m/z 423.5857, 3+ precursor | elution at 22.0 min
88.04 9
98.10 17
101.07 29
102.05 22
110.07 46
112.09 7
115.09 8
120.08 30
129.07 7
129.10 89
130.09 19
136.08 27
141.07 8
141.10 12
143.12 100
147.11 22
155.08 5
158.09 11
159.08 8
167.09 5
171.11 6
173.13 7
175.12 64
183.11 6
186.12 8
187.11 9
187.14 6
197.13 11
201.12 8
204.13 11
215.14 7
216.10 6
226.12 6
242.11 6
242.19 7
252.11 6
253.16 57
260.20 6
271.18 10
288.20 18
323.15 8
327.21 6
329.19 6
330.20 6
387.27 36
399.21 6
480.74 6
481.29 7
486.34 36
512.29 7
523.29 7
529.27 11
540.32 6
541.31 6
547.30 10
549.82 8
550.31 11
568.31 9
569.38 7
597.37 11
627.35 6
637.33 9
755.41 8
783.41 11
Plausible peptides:
* [+57.0215]-IRPGSSQVVLR (very likely, 85%)
Elemental formula: C54H97N19O16 | Calculated monoisotopic mass: 1267.7361 Da | Bonds covered: 8 of 10 | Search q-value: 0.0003 | Protein match: Plastid lipid-associated protein/fibrillin conserved domain-containing protein (PTTT1_LOCUS7408, A0A8J9RZW3) | Protein positions: 259-269 | Order not shown by the fragments: P3-G4, S6-Q7
Identified fragments: 101.07 [imm Q]; 112.09 [imm R-NH3]; 143.12 [a1]; 158.09 [y1-NH3]; 171.11 [b1]; 175.12 [y1]; 242.11 [PGS internal]; 271.18 [y2-NH3]; 288.20 [y2]; 327.21 [b2]; 387.27 [y3]; 481.29 [b4]; 486.34 [y4]; 540.32 [a5]; 541.31 [y10-NH3++]; 549.82 [y10++]; 550.31 [b5-H2O]; 568.31 [b5]; 597.37 [y5-NH3]; 637.33 [b6-H2O]; 755.41 [a7]; 783.41 [b7]

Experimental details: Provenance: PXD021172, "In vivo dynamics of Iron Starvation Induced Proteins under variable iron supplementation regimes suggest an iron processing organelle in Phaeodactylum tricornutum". Sample species: Phaeodactylum tricornutum. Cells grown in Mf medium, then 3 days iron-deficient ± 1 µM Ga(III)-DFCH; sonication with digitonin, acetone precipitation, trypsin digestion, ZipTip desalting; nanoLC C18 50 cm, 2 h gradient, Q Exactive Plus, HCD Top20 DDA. Experimental condition: material: cells. Cleavage enzyme: trypsin. The data come from Q Exactive Plus.